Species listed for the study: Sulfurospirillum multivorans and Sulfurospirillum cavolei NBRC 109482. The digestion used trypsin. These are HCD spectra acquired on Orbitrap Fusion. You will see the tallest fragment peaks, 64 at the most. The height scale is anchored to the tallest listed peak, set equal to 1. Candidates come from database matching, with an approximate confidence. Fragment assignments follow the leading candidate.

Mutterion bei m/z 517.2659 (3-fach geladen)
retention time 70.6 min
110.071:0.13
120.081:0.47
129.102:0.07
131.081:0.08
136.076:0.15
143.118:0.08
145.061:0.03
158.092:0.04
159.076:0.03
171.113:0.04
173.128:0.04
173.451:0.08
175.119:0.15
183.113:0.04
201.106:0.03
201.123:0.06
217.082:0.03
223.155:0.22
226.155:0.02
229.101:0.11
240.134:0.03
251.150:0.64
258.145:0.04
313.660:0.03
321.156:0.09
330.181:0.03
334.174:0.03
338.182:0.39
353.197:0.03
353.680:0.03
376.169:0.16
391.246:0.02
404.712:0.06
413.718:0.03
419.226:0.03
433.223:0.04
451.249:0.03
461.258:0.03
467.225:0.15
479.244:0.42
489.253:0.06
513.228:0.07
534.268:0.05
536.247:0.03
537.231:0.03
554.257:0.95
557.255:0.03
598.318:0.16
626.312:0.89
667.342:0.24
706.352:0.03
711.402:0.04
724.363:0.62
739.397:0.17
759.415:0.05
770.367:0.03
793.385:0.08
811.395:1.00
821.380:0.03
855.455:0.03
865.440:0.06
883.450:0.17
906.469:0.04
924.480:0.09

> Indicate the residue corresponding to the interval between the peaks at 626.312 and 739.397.
Gap 113.085: leucine or isoleucine (L/I), residue mass 113.084.

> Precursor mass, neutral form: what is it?
By the relation M = (m/z − 1.00728) × 3, M is 1548.776 Da.

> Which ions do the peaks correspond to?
{"110.071": "immonium H", "120.081": "immonium F", "136.076": "immonium Y", "143.118": "int. GL-CO", "145.061": "int. SG", "158.092": "y1-NH3+", "171.113": "int. GL", "173.128": "int. LS-CO", "175.119": "y1+", "183.113": "int. LS-H2O", "201.106": "int. PM-CO", "201.123": "int. LS", "217.082": "int. SE", "223.155": "a2+", "229.101": "int. PM", "240.134": "int. LSG-H2O", "251.150": "b2+", "258.145": "int. LSG", "313.660": "b5++", "321.156": "y2-NH3+", "334.174": "y5++", "338.182": "y2+", "353.680": "y6-H2O++", "376.169": "int. PMF", "404.712": "b7-H2O++", "413.718": "b7++", "433.223": "b8-H2O++", "451.249": "a4+", "467.225": "y3+", "479.244": "b4+", "489.253": "int. LPMF", "536.247": "y4-H2O+", "537.231": "y4-NH3+", "554.257": "y4+", "598.318": "a5+", "626.312": "b5+", "667.342": "y5+", "706.352": "y6-H2O+", "711.402": "a6+", "724.363": "y6+", "739.397": "b6+", "793.385": "y7-H2O+", "811.395": "y7+", "855.455": "a8+", "865.440": "b8-H2O+", "883.450": "b8+", "906.469": "y8-H2O+", "924.480": "y8+"}

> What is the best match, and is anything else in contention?
HLPMFLSGLSEYR - confident

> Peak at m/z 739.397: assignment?
At m/z 739.397: b6+, corresponding to the first 6 residues (HLPMFL), charge 1+.

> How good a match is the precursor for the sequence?
With a calculated m/z of 517.2659, the error comes to 0.0 ppm.

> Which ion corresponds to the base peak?
At m/z 811.395: y7+, corresponding to the last 7 residues (SGLSEYR), charge 1+.

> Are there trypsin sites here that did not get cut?
None present.